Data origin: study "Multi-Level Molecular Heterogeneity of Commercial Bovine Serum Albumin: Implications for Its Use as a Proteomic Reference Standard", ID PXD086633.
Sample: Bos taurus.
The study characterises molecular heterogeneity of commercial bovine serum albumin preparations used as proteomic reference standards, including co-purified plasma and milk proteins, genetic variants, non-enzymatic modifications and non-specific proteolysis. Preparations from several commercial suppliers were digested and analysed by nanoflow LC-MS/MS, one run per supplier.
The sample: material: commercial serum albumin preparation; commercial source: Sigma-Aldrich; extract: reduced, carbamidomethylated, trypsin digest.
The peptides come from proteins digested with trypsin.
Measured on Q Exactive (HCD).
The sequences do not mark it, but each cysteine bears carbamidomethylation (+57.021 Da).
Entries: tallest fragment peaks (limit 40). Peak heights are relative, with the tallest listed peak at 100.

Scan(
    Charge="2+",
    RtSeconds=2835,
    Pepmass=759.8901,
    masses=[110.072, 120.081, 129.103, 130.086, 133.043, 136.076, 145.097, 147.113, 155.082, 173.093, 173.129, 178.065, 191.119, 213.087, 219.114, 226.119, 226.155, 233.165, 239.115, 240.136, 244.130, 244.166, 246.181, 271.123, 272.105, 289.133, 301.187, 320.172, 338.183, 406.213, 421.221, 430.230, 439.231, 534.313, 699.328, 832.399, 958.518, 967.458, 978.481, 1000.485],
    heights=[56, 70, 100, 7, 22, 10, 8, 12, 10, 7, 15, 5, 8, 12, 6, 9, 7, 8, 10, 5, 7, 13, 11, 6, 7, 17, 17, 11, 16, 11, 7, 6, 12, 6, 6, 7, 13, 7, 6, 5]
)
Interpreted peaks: 246.181 -> y2 +KV, 406.213 -> y3 +C, 967.458 -> y8, 338.183 -> b3 +SLH, 439.231 -> b4 +T, 320.172 -> b3-H2O, 421.221 -> b4-H2O, 173.129 -> a2, 110.072 -> imm. H, 120.081 -> imm. F, 133.043 -> imm. C(cam)
Best hit: SLHTLFGDELCKV
How sure: confident
Monoisotopic mass: 1517.7548 Da
Matched intensity: 41%
Cleavages seen: 5 of 12
Measured neutral mass: 1517.766 Da
Peptide ends: one end was not made by the enzyme
Stretches of unproven order: S1-H3, F6-L10, K12-V13